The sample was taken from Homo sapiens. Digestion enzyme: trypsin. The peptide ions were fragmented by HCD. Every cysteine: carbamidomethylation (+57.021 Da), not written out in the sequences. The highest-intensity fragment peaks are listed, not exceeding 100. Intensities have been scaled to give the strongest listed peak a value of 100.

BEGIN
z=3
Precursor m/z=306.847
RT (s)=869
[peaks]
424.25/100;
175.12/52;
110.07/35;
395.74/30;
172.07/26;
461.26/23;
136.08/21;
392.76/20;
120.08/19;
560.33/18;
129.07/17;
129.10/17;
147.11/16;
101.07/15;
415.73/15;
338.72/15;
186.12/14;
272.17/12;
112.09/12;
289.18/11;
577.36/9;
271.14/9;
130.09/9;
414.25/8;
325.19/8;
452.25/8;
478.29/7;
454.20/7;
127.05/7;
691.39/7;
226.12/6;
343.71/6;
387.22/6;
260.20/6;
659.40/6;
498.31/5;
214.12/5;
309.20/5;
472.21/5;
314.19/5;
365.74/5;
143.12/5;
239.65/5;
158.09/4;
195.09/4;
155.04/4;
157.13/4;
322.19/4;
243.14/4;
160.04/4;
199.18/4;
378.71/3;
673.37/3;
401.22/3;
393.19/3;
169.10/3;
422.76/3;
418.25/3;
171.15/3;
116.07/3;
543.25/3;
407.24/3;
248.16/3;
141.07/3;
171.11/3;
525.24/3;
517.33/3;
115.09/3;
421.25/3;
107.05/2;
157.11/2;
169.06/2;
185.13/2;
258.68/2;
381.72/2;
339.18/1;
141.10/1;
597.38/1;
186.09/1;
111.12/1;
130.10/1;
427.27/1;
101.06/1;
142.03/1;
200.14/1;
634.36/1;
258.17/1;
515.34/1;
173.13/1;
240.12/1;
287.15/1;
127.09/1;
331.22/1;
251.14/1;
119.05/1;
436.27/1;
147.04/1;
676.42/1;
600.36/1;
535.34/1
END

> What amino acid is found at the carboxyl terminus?
Arginine [R].

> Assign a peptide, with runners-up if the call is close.
AGNVVFRR
Match confidence: 99%

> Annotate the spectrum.
101.07,a2
112.09,Imm-R-17
120.08,Imm-F
129.07,b2
157.11,y1-18
158.09,y1-17
172.07,int. GN
175.12,y1
186.12,int. NV-28
214.12,int. NV
239.65,y3^2
271.14,int. GNV
289.18,y4^2
314.19,y2-17
331.22,y2
338.72,y5^2
387.22,y6-17^2
395.74,y6^2
415.73,y7-17^2
424.25,y7^2
461.26,y3-17
478.29,y3
560.33,y4-17
577.36,y4
659.40,y5-17
676.42,y5

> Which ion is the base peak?
The ion at m/z 424.25 is y7^2, corresponding to the last 7 residues (GNVVFRR), charge 2+.